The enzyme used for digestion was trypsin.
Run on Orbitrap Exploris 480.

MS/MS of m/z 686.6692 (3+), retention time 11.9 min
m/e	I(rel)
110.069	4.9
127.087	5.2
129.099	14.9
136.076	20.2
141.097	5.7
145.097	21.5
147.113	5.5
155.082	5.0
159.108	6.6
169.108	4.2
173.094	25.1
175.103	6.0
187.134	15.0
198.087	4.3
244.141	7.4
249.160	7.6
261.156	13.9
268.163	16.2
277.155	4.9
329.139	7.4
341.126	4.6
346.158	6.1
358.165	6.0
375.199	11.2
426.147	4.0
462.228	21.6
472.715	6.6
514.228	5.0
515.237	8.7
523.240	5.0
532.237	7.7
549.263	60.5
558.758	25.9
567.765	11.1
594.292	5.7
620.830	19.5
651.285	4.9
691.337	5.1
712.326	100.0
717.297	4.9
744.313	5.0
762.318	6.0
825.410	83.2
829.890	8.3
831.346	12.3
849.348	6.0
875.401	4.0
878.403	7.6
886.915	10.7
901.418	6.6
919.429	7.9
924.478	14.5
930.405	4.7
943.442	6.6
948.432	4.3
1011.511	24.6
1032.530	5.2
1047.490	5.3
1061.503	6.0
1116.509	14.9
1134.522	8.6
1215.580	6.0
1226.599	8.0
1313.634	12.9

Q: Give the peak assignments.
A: y1 at 147.113; y2 at 261.156; y3 at 375.199; y4 at 462.228; y5 at 549.263; y6 at 712.326; y7 at 825.410; y8 at 924.478; y9 at 1011.511; y11 at 1226.599; y12 at 1313.634; y14^2+ at 829.890; y15^2+ at 886.915; b2 at 173.094; b8 at 919.429; b9 at 1047.490; b10 at 1134.522; b10^2+ at 567.765; y5-NH3 at 532.237; y15-NH3^2+ at 878.403; b2-H2O at 155.082; b3-H2O at 268.163; b8-H2O at 901.418; b9-H2O^2+ at 515.237; b10-H2O at 1116.509; b10-H2O^2+ at 558.758; b11-H2O at 1215.580; a2 at 145.097; LY-CO internal at 249.160; LY internal at 277.155; imm Y at 136.076

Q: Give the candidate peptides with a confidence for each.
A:
1) ATINC(cam)K(cam)SSQSVLYSSNNK, probability 90%